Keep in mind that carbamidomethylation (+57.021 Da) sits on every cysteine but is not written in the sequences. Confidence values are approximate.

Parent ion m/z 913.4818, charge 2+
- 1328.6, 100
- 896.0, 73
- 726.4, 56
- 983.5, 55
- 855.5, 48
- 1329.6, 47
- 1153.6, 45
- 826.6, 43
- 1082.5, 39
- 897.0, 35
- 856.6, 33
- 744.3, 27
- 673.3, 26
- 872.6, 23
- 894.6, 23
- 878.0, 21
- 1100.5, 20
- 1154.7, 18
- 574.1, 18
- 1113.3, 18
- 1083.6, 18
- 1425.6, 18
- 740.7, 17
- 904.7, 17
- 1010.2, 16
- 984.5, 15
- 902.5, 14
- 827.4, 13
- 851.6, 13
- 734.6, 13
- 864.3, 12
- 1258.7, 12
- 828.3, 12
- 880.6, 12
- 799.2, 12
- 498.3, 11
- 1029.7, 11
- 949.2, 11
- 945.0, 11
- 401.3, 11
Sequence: (ac)-ASEEDVAVKEPLDLIR
Match confidence: 0.99
Alternatives: none
PTMs: acetylation on the N-terminus; Formula: C79H132N20O29; Precursor error: +1.2 ppm; Matched intensity: 50%; Residues whose order the peaks leave open: A1-D5, P11-D13
Annotated peaks:
y3 401.3
y4-H2O 498.3
b5 574.1
b6 673.3
y6 726.4
b7 744.3
b15++ 826.6
y7 855.5
y7 isotope 856.6
parent-H2O++ 904.7
y8 983.5
y8 isotope 984.5
y9 1082.5
y9 isotope 1083.6
b10 1100.5
y10 1153.6
y10 isotope 1154.7
b13 1425.6

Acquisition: The protease used was trypsin. The spectra were recorded with CID fragmentation. Low-resolution MS/MS; allow 0.5 m/z on fragment masses.